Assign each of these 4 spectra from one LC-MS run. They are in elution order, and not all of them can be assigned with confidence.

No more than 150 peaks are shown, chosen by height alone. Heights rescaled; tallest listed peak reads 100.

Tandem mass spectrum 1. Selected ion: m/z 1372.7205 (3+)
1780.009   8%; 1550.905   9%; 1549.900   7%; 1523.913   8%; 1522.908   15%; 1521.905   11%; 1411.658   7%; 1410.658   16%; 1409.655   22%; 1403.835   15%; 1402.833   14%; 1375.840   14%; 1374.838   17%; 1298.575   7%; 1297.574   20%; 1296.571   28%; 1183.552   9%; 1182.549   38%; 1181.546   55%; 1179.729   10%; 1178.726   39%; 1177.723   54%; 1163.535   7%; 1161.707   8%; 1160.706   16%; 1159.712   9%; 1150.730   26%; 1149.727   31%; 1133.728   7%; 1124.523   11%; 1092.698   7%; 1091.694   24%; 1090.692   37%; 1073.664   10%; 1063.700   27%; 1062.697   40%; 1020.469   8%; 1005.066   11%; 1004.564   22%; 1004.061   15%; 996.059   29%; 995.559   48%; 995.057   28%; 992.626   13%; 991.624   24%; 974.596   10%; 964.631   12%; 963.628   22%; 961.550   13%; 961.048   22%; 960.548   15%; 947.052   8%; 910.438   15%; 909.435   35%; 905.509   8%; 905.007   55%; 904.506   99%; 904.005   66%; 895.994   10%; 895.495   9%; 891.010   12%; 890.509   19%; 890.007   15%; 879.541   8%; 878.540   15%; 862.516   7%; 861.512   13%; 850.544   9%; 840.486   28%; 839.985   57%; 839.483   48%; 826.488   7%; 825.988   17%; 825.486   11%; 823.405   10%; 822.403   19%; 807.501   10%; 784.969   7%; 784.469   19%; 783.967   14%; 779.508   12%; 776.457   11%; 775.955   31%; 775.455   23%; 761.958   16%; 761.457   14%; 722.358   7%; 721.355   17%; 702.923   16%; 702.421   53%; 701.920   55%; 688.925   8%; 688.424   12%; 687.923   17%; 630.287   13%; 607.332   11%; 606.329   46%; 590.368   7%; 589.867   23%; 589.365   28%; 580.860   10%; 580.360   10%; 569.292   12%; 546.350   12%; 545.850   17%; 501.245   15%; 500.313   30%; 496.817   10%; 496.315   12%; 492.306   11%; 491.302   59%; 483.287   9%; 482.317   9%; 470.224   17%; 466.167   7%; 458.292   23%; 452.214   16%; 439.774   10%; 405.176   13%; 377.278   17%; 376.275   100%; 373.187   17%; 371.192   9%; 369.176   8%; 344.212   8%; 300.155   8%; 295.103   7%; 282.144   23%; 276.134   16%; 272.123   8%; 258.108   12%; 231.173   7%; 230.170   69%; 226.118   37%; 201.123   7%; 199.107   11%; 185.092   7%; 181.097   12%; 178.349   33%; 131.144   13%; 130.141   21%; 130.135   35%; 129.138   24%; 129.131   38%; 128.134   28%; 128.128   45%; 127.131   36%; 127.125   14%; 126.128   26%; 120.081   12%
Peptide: [TMT6plex]-NRPPIAIVSPQFQEISLPTTSTVIDGSQSTDDDK[TMT6plex] with an M+1 precursor, probability 99%
PTMs: a TMT 6/10/11-plex tag on the N-terminus and a TMT 6/10/11-plex tag on K34
Chemical formula: C173[13C]8H294N44[15N]2O62
Theoretical neutral mass: 4114.1476 Da
Order taken from the database: P3-I5, P10-Q11, L17-V23, S27-Q28
Annotated peaks:
120.081	F immonium
126.128	reporter ion
127.125	reporter ion
127.131	reporter ion
128.128	reporter ion
128.134	reporter ion
129.131	reporter ion
129.138	reporter ion
130.135	reporter ion
130.141	reporter ion
131.144	reporter ion
181.097	int. PT-H2O
185.092	int. SP
199.107	int. PT
201.123	int. IS
226.118	int. PQ
230.170	cleaved tag
231.173	cleaved tag 13C
258.108	int. QE
276.134	int. QF
282.144	int. PTT-H2O
300.155	int. PTT
344.212	b1+
371.192	int. QEI
373.187	int. PQF
376.275	y1+
377.278	y1+ 13C
405.176	int. FQE
439.774	b6++
483.287	b2-NH3+
491.302	y2+
492.306	y2+ 13C
496.315	b7++
496.817	b7++ 13C
500.313	b2+
501.245	int. PQFQ
545.850	b8++
546.350	b8++ 13C
580.360	b9-H2O++
580.860	b9-H2O++ 13C
589.365	b9++
589.867	b9++ 13C
590.368	b9++ 13C2
606.329	y3+
607.332	y3+ 13C
630.287	int. PQFQE
701.920	b11++
702.421	b11++ 13C
702.923	b11++ 13C2
721.355	y4+
722.358	y4+ 13C
775.455	b12++
775.955	b12++ 13C
776.457	b12++ 13C2
779.508	a5+
807.501	b5+
822.403	y5+
823.405	y5+ 13C
839.483	b13++
839.985	b13++ 13C
840.486	b13++ 13C2
850.544	a6+
861.512	b6-NH3+
862.516	b6-NH3+ 13C
878.540	b6+
879.541	b6+ 13C
895.495	b14-NH3++
895.994	b14-NH3++ 13C
904.005	b14++
904.506	b14++ 13C
905.007	b14++ 13C2
905.509	b14++ 13C3
909.435	y6+
910.438	y6+ 13C
960.548	b15++
961.048	b15++ 13C
961.550	b15++ 13C2
963.628	a7+
964.631	a7+ 13C
974.596	b7-NH3+
991.624	b7+
992.626	b7+ 13C
995.057	b16-H2O++
995.559	b16-NH3++
996.059	b16-NH3++ 13C
1004.061	b16++
1004.564	b16++ 13C
1005.066	b16++ 13C2
1020.469	y7-NH3+
1062.697	a8+
1063.700	a8+ 13C
1073.664	b8-NH3+
1090.692	b8+
1091.694	b8+ 13C
1092.698	b8+ 13C2
1124.523	y8+
1149.727	a9+
1150.730	a9+ 13C
1159.712	b9-H2O+
1160.706	b9-NH3+
1161.707	b9-NH3+ 13C
1163.535	y9-H2O+
1177.723	b9+
1178.726	b9+ 13C
1179.729	b9+ 13C2
1181.546	y9+
1182.549	y9+ 13C
1183.552	y9+ 13C2
1296.571	y10+
1297.574	y10+ 13C
1298.575	y10+ 13C2
1374.838	a11+
1375.840	a11+ 13C
1402.833	b11+
1403.835	b11+ 13C
1409.655	y11+
1410.658	y11+ 13C
1411.658	y11+ 13C2
1521.905	a12+
1522.908	a12+ 13C
1523.913	a12+ 13C2
1549.900	b12+
1550.905	b12+ 13C

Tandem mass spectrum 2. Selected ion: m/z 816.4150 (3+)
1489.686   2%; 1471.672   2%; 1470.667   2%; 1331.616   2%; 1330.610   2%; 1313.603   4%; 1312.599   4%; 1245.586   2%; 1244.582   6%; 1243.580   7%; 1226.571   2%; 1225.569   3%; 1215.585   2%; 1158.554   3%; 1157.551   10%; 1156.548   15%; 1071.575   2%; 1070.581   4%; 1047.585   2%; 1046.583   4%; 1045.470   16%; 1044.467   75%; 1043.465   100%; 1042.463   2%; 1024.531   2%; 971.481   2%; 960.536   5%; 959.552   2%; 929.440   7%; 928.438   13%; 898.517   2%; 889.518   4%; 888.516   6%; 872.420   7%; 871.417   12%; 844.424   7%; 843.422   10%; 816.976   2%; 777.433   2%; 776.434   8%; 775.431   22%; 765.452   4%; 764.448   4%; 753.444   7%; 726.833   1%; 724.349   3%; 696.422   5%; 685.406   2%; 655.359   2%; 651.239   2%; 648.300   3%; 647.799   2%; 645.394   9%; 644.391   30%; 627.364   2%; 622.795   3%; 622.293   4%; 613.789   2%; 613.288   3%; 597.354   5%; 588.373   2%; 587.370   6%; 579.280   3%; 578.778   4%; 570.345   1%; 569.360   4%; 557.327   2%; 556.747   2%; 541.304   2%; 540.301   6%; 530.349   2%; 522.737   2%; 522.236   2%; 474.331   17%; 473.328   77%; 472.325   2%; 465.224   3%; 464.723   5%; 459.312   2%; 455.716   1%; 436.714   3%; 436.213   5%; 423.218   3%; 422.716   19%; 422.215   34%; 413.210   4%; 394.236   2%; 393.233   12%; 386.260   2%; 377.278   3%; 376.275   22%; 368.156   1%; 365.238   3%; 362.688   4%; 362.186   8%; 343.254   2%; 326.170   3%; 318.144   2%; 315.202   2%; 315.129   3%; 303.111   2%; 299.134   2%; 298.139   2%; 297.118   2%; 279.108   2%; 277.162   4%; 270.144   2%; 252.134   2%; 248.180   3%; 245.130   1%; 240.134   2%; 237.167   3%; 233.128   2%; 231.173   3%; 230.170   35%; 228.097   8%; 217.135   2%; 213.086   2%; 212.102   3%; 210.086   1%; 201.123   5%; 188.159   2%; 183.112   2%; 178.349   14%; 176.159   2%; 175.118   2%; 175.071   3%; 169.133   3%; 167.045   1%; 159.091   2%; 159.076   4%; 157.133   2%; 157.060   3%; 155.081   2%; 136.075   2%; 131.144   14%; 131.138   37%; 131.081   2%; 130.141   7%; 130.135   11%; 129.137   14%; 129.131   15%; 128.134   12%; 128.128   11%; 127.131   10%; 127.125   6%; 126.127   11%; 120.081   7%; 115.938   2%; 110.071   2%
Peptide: [TMT6plex]-YFD[Dehydrated]SFGDLSSASAIMGNPK[TMT6plex], probability 75% or [TMT6plex]-YFDS[Dehydrated]FGDLSSASAIMGNPK[TMT6plex], probability 15%
Annotated peaks (first sequence):
120.081	F immonium
126.127	reporter ion
127.125	reporter ion
127.131	reporter ion
128.128	reporter ion
128.134	reporter ion
129.131	reporter ion
129.137	reporter ion
130.135	reporter ion
130.141	reporter ion
131.081	int. SA-CO
131.138	reporter ion
131.144	reporter ion
136.075	Y immonium
157.060	int. SS-H2O
159.076	int. SA
175.071	int. SS
183.112	int. LS-H2O
201.123	int. LS
212.102	int. NP
217.135	int. IM-CO
230.170	cleaved tag
231.173	cleaved tag 13C
237.167	y2++
245.130	int. IM
303.111	int. MGN
365.238	a1+
376.275	y1+
377.278	y1+ 13C
393.233	b1+
394.236	b1+ 13C
473.328	y2+
474.331	y2+ 13C
540.301	b2+
541.304	b2+ 13C
569.360	y3-H2O+
570.345	y3-NH3+
587.370	y3+
588.373	y3+ 13C
627.364	y4-NH3+
644.391	y4+
645.394	y4+ 13C
724.349	b4+
775.431	y5+
776.434	y5+ 13C
777.433	y5+ 13C2
843.422	a5+
844.424	a5+ 13C
871.417	b5+
872.420	b5+ 13C
888.516	y6+
889.518	y6+ 13C
928.438	b6+
929.440	b6+ 13C
959.552	y7+
1043.465	b7+
1044.467	b7+ 13C
1045.470	b7+ 13C2
1046.583	y8+
1047.585	y8+ 13C
1156.548	b8+
1157.551	b8+ 13C
1158.554	b8+ 13C2
1215.585	a9+
1225.569	b9-H2O+
1226.571	b9-H2O+ 13C
1243.580	b9+
1244.582	b9+ 13C
1245.586	b9+ 13C2
1312.599	b10-H2O+
1313.603	b10-H2O+ 13C
1330.610	b10+
1331.616	b10+ 13C
1470.667	b12-H2O+
1471.672	b12-H2O+ 13C

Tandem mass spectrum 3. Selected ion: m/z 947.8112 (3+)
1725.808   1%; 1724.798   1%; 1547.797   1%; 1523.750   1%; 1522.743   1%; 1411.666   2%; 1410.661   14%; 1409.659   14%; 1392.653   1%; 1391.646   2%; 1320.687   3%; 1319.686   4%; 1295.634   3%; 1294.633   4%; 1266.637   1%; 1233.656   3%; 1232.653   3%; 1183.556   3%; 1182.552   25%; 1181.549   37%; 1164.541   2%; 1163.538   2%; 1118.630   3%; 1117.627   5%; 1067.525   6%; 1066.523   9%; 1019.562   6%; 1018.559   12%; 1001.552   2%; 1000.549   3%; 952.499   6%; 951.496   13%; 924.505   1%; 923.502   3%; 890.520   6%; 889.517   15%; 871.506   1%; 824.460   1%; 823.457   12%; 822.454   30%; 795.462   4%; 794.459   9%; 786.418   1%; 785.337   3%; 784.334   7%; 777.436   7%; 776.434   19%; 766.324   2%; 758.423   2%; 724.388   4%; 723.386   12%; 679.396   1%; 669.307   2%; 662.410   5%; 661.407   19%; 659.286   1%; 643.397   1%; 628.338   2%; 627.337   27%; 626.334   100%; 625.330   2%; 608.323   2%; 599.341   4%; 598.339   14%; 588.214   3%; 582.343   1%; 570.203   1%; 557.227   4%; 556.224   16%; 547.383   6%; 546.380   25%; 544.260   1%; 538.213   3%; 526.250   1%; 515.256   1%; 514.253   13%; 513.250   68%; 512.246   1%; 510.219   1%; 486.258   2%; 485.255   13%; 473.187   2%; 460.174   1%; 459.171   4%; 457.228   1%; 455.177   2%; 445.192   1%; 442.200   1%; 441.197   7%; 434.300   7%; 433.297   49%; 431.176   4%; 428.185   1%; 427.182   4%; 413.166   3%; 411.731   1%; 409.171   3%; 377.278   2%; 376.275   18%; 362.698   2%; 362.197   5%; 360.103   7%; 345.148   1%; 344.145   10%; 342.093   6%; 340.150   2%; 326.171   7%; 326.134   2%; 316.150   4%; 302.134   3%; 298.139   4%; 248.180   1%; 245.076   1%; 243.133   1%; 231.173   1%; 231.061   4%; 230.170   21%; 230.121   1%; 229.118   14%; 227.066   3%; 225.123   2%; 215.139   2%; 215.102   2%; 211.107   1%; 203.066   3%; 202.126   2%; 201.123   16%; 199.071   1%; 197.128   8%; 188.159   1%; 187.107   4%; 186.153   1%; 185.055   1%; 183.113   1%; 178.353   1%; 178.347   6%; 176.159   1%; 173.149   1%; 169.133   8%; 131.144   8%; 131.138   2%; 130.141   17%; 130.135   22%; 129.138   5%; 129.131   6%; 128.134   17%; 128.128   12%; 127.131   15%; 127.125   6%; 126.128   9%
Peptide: [TMT6plex]-D[Dehydrated]GELPVEDDIDLSDVELDDLGK[TMT6plex], probability 80% or [TMT6plex]-DGE[Dehydrated]LPVEDDIDLSDVELDDLGK[TMT6plex], probability 5%
Annotated peaks (first sequence):
126.128	reporter ion
127.125	reporter ion
127.131	reporter ion
128.128	reporter ion
128.134	reporter ion
129.131	reporter ion
129.138	reporter ion
130.135	reporter ion
130.141	reporter ion
131.138	reporter ion
131.144	reporter ion
169.133	int. PV-CO
183.113	int. LS-H2O
185.055	int. SD-H2O
187.107	int. DV-CO
197.128	int. PV
201.123	int. LS
202.126	int. LS 13C
203.066	int. SD
211.107	int. VE-H2O
215.102	int. DV
215.139	int. EL-CO
225.123	int. EL-H2O
227.066	int. ED-H2O
229.118	int. VE
230.121	int. VE 13C
230.170	cleaved tag
231.061	int. DD
231.173	cleaved tag 13C
243.133	int. EL
245.076	int. ED
298.139	int. DLS-H2O
302.134	int. SDV
316.150	int. DLS
326.134	int. VED-H2O
326.171	int. PVE
342.093	int. EDD-H2O
344.145	int. VED
345.148	int. VED 13C
360.103	int. EDD
376.275	y1+
377.278	y1+ 13C
431.176	int. DLSD
433.297	y2+
434.300	y2+ 13C
441.197	int. PVED
442.200	int. PVED 13C
457.228	int. DIDL
459.171	int. VEDD
460.174	int. VEDD 13C
473.187	int. EDDI
485.255	a3+
486.258	a3+ 13C
513.250	b3+
514.253	b3+ 13C
515.256	b3+ 13C2
546.380	y3+
547.383	y3+ 13C
556.224	int. PVEDD
557.227	int. PVEDD 13C
598.339	a4+
599.341	a4+ 13C
608.323	b4-H2O+
626.334	b4+
627.337	b4+ 13C
628.338	b4+ 13C2
643.397	y4-H2O+
661.407	y4+
662.410	y4+ 13C
669.307	int. PVEDDI
723.386	b5+
724.388	b5+ 13C
758.423	y5-H2O+
776.434	y5+
777.436	y5+ 13C
794.459	a6+
795.462	a6+ 13C
822.454	b6+
823.457	b6+ 13C
824.460	b6+ 13C2
871.506	y6-H2O+
889.517	y6+
890.520	y6+ 13C
923.502	a7+
924.505	a7+ 13C
951.496	b7+
952.499	b7+ 13C
1000.549	y7-H2O+
1001.552	y7-H2O+ 13C
1018.559	y7+
1019.562	y7+ 13C
1066.523	b8+
1067.525	b8+ 13C
1117.627	y8+
1118.630	y8+ 13C
1163.538	b9-H2O+
1164.541	b9-H2O+ 13C
1181.549	b9+
1182.552	b9+ 13C
1183.556	b9+ 13C2
1232.653	y9+
1233.656	y9+ 13C
1266.637	a10+
1294.633	b10+
1295.634	b10+ 13C
1319.686	y10+
1320.687	y10+ 13C
1391.646	b11-H2O+
1392.653	b11-H2O+ 13C
1409.659	b11+
1410.661	b11+ 13C
1411.666	b11+ 13C2
1522.743	b12+
1523.750	b12+ 13C
1547.797	y12+
1724.798	b14+
1725.808	b14+ 13C

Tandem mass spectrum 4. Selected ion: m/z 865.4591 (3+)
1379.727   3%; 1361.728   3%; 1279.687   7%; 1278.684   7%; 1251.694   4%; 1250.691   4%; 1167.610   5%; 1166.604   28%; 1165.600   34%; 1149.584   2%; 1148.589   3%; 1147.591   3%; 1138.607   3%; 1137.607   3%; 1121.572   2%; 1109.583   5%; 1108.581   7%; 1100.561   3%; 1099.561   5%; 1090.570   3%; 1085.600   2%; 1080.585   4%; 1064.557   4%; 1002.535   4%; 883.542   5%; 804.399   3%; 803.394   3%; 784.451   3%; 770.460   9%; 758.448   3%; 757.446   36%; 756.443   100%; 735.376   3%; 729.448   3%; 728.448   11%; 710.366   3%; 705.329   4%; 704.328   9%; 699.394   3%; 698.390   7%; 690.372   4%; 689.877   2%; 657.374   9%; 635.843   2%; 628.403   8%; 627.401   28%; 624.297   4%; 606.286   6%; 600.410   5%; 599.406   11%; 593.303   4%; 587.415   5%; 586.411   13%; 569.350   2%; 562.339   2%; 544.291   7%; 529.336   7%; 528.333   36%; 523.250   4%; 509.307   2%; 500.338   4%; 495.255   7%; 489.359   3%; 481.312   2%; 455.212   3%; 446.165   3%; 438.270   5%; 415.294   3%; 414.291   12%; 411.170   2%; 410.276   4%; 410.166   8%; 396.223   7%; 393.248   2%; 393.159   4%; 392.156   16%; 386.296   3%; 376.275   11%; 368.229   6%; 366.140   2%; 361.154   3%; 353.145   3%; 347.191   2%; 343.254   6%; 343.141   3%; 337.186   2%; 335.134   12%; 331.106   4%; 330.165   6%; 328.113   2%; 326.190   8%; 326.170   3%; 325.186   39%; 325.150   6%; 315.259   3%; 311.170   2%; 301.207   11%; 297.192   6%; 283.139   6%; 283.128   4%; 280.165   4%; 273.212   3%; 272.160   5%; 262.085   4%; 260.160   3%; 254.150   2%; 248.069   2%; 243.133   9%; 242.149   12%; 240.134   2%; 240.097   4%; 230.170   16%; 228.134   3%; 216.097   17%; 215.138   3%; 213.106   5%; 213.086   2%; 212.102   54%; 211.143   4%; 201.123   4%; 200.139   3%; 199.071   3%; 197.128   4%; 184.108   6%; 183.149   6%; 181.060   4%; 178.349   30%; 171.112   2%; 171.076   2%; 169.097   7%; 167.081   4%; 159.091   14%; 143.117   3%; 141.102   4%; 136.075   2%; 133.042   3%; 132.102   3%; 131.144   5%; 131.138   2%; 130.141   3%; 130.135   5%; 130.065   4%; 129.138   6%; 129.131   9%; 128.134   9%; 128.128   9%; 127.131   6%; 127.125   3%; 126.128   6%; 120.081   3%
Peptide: [TMT6plex]-ALNVEPD[Dehydrated]GTGLTC[Carbamidomethyl]SLAPNIISQL, probability 45% or [TMT6plex]-ALNVEPD[Dehydrated]GTGLTC[Carbamidomethyl]SLAPNILSQL, probability 30% or [TMT6plex]-ALNVEPDGT[Dehydrated]GLTC[Carbamidomethyl]SLAPNIISQL, probability 15% or something else, probability 10%
Annotated peaks (first sequence):
126.128	reporter ion
127.125	reporter ion
127.131	reporter ion
128.128	reporter ion
128.134	reporter ion
129.131	reporter ion
129.138	reporter ion
130.135	reporter ion
130.141	reporter ion
131.138	reporter ion
131.144	reporter ion
132.102	y1+
133.042	C(cam) immonium
216.097	int. GTG
230.170	cleaved tag
242.149	y2-H2O+
243.133	y2-NH3+
254.150	int. TGL-H2O
260.160	y2+
272.160	int. TGL
273.212	a1+
283.139	int. APN
301.207	b1+
325.186	int. PNI
326.170	int. VEP
326.190	int. PNI 13C
330.165	y3-NH3+
343.141	int. C[Carbamidomethyl]SL-H2O
347.191	y3+
353.145	int. PD[Dehydrated]GT
361.154	int. C[Carbamidomethyl]SL
386.296	a2+
396.223	int. LAPN
410.166	int. PD[Dehydrated]GTG
411.170	int. PD[Dehydrated]GTG 13C
414.291	b2+
415.294	b2+ 13C
438.270	int. PNII
500.338	a3+
523.250	int. PD[Dehydrated]GTGL
528.333	b3+
529.336	b3+ 13C
599.406	a4+
600.410	a4+ 13C
627.401	b4+
628.403	b4+ 13C
728.448	a5+
729.448	a5+ 13C
756.443	b5+
757.446	b5+ 13C
758.448	b5+ 13C2
784.451	y7+
1080.585	a9+
1090.570	b9-H2O+
1108.581	b9+
1109.583	b9+ 13C
1137.607	a10+
1138.607	a10+ 13C
1147.591	b10-H2O+
1148.589	b10-H2O+ 13C
1149.584	b10-H2O+ 13C2
1165.600	b10+
1166.604	b10+ 13C
1167.610	b10+ 13C2
1250.691	a11+
1251.694	a11+ 13C
1278.684	b11+
1279.687	b11+ 13C
1361.728	b12-H2O+
1379.727	b12+

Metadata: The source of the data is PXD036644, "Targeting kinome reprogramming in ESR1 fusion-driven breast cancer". Species listed for the study: Homo sapiens and Mus musculus. The sample: material: patient-derived xenograft tumor; clinical group: ER-positive breast cancer; fraction: 04. Protease for the digest: trypsin. Note that the data were acquired on LTQ Orbitrap with HCD fragmentation.